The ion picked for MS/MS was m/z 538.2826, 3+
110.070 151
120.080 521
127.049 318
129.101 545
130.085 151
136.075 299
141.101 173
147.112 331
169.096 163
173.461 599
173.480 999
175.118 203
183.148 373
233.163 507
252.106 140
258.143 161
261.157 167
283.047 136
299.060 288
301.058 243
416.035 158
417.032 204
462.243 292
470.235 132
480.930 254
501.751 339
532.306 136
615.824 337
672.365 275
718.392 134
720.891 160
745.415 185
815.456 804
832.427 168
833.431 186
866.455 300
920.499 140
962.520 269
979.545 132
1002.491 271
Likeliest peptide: GDPIGGHISNYLLEK 90%
Error: +0.2 ppm; Share of listed intensity explained: 33%; Cleavages seen: 6 of 14; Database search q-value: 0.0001; Protein's organism: Labeo rohita; Observed mass: 1611.826 Da
Peak identities: y1-H2O 129.10, y11++ 615.82, y1 147.11, y7 866.46, imm. Y 136.08, PIGGH internal 462.24, y12++ 672.37, y8-NH3 962.52, y13+++ 480.93, y2-H2O 258.14, y13++ 720.89, imm. H 110.07, y1-NH3 130.09, GGH internal 252.11, y8 979.55

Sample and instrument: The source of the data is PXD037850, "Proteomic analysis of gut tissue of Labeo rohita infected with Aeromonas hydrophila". Taxon: Labeo rohita. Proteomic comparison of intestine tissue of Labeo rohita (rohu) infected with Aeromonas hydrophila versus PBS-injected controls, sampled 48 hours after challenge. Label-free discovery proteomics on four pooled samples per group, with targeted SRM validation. Conditions of this sample: material: intestine tissue; treatment: vehicle (PBS injection); time: 48 hours post infection. The sample was digested using trypsin. Acquisition details: instrument Orbitrap Fusion, fragmentation HCD.